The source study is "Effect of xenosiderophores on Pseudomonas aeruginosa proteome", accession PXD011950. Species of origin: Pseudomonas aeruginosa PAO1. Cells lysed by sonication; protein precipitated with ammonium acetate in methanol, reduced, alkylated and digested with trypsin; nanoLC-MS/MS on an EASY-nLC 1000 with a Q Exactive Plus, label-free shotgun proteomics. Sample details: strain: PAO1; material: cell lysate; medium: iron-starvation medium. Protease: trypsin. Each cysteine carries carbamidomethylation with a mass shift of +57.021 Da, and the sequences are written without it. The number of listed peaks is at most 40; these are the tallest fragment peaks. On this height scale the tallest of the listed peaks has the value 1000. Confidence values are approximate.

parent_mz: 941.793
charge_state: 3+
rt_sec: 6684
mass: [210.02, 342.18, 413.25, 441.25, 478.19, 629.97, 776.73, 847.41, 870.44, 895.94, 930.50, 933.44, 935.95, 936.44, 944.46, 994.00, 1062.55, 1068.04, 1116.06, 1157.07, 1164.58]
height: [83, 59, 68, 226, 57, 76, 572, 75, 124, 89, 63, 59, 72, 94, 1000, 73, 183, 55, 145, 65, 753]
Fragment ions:
847.41: y15^2
895.94: y16^2
944.46: y17^2
994.00: y18^2
1116.06: y20^2
1164.58: y21^2
936.44: b9
935.95: y17-17^2
478.19: b5-18
342.18: int(PPF)
441.25: int(PPFV)
Call: SSYGTPPFVPPGPSPYVGPGMQEYRR (0.60)
Neutral mass: 2822.357 Da